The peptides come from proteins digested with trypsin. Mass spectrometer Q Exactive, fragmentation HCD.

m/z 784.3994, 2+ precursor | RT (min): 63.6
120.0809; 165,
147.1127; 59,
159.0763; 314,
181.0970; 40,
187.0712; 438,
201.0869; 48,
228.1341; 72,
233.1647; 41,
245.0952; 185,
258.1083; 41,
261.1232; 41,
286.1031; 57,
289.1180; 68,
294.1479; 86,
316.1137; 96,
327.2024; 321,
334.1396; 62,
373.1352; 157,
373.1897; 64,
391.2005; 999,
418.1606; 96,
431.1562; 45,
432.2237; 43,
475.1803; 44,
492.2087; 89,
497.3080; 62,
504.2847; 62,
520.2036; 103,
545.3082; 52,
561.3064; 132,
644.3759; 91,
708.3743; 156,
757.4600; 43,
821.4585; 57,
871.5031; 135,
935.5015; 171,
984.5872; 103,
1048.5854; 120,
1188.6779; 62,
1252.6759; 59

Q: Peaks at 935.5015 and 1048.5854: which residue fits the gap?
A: Subtraction gives 113.0839, which matches the residue mass of leucine or isoleucine (L/I) (113.0841).

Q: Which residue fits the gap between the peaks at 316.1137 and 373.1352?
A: The two peaks differ by 57.0215; this matches glycine (G), residue mass 57.0215.

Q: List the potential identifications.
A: DAEGFINLFGLPM[Oxidation]K (very high)

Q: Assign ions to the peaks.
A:
- immonium F, 120.0809
- y1, 147.1127
- a2, 159.0763
- b2, 187.0712
- int(AE), 201.0869
- int(IN), 228.1341
- int(PM[Oxidation]), 245.0952
- int(AEG), 258.1083
- y2, 294.1479
- b3, 316.1137
- y3-CH4SO, 327.2024
- int(EGF), 334.1396
- b4, 373.1352
- y3-H2O, 373.1897
- y3, 391.2005
- int(GFIN), 432.2237
- a5, 492.2087
- y5-CH4SO, 497.3080
- y4, 504.2847
- b5, 520.2036
- y5, 561.3064
- y6-CH4SO, 644.3759
- y6, 708.3743
- y7-CH4SO, 757.4600
- y7, 821.4585
- y8-CH4SO, 871.5031
- y8, 935.5015
- y9-CH4SO, 984.5872
- y9, 1048.5854
- y11-CH4SO, 1188.6779
- y11, 1252.6759

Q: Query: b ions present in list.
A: b2, b3, b4 and b5.

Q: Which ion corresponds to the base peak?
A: At m/z 391.2005: y3, corresponding to the last 3 residues (PMK), charge 1+.